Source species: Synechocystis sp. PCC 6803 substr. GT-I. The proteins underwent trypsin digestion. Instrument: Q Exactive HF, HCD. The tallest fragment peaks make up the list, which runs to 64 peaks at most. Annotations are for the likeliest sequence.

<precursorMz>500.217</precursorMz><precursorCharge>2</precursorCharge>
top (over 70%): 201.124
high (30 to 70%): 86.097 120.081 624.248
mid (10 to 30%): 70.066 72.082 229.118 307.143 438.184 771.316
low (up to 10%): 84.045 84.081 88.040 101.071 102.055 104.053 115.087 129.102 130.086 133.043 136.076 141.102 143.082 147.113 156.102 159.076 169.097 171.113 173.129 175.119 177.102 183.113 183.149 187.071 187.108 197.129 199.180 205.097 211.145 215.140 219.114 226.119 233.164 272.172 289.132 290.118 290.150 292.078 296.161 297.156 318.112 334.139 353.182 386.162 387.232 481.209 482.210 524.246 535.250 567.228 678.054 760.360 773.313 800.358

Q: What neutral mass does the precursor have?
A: 998.419 Da. Working: subtract the proton mass 1.00728 from the m/z, then multiply by 2.

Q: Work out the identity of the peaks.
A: 147.113 [y1 +K], 307.143 [y2 +C[Carbamidomethyl]], 438.184 [y3 +M], 567.228 [y4 +E], 624.248 [y5 +G], 771.316 [y6 +F], 386.162 [y6++], 229.118 [b2 +DL], 129.102 [y1-H2O], 130.086 [y1-NH3], 289.132 [y2-H2O], 290.118 [y2-NH3], 88.040 [a1], 201.124 [a2], 159.076 [internal GE-CO], 177.102 [internal FG-CO], 187.071 [internal GE], 205.097 [internal FG], 292.078 [internal MC[Carbamidomethyl]], 318.112 [internal GEM], 334.139 [internal FGE], 84.045 [imm. E-H2O], 84.081 [imm. K-NH3], 86.097 [imm. L/I], 102.055 [imm. E], 104.053 [imm. M], 120.081 [imm. F], 133.043 [imm. C(cam)]

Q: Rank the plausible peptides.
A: DLFGEMC[Carbamidomethyl]K
Est. probability: 99%

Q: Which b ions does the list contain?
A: b2.